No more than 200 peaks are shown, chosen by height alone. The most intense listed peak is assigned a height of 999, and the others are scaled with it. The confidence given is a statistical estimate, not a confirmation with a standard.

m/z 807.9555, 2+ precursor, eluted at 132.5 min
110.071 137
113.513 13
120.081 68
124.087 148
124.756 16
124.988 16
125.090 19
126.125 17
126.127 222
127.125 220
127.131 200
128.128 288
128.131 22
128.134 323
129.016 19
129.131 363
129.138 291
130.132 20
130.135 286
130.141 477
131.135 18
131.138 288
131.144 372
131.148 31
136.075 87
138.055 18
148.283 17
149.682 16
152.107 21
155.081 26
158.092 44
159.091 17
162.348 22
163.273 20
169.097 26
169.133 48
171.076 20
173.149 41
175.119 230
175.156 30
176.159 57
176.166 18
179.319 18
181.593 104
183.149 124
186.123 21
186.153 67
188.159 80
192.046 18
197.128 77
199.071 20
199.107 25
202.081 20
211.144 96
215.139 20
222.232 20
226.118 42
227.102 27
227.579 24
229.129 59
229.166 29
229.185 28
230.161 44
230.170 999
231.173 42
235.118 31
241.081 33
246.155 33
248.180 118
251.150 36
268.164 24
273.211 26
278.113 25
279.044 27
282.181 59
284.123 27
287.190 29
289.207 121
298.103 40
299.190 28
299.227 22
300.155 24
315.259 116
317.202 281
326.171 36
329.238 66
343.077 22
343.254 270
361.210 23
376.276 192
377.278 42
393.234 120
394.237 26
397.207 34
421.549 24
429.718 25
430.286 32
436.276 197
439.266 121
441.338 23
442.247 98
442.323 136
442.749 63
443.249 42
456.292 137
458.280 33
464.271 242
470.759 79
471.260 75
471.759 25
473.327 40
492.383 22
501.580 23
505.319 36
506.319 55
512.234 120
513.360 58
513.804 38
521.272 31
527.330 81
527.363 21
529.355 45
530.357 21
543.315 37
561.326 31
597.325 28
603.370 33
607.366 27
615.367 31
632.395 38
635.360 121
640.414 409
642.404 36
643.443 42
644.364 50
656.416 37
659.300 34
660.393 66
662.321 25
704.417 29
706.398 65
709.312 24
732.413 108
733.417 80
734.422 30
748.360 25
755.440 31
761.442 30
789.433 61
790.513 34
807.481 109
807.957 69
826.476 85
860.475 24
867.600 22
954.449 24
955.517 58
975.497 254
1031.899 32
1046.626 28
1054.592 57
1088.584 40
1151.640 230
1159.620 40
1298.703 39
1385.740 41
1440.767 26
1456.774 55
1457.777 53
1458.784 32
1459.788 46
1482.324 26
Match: [+229.1629]-SFPVEADLAPIAR, almost certain
Theoretical neutral mass: 1613.8980 Da; Precursor mass error: -1.0 ppm; Matched intensity: 59%; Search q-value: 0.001; Cleavage: one end was not made by the enzyme; Order not shown by the fragments: P10-I11
Matched peaks: 175.119 -> y1+ | 246.155 -> y2+ | 456.292 -> y4+ | 527.330 -> y5+ | 640.414 -> y6+ | 755.440 -> y7+ | 826.476 -> y8+ | 955.517 -> y9+ | 1054.592 -> y10+ | 1151.640 -> y11+ | 1298.703 -> y12+ | 317.202 -> b1+ | 464.271 -> b2+ | 561.326 -> b3+ | 660.393 -> b4+ | 789.433 -> b5+ | 860.475 -> b6+ | 975.497 -> b7+ | 1088.584 -> b8+ | 1159.620 -> b9+ | 158.092 -> y1-NH3+ | 229.129 -> y2-NH3+ | 439.266 -> y4-NH3+ | 543.315 -> b3-H2O+ | 289.207 -> a1+ | 436.276 -> a2+ | 632.395 -> a4+ | 761.442 -> a5+ | 807.957 -> p++ | 282.181 -> internal-LAP | 300.155 -> internal-VEA | 326.171 -> internal-PVE | 397.207 -> internal-PVEA | 512.234 -> internal-PVEAD | 120.081 -> imm(F) | 230.170 -> cleaved tag | 126.125 -> reporter ion | 126.127 -> reporter ion | 127.125 -> reporter ion | 127.131 -> reporter ion | 128.128 -> reporter ion | 128.131 -> reporter ion | 128.134 -> reporter ion | 129.131 -> reporter ion | 129.138 -> reporter ion | 130.132 -> reporter ion | 130.135 -> reporter ion | 130.141 -> reporter ion | 131.135 -> reporter ion | 131.138 -> reporter ion | 131.144 -> reporter ion | 131.148 -> reporter ion | 231.173 -> cleaved tag 13C

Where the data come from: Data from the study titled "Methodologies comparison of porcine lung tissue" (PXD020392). Source organism: Sus scrofa domesticus. Sample details: material: lung tissue; tmt mix: control and hydrogen sulfide inhalation lung samples; fraction: fraction 4. Protease for the digest: trypsin. The peptide ions were fragmented by HCD; the mass spectrometer was Orbitrap Fusion Lumos.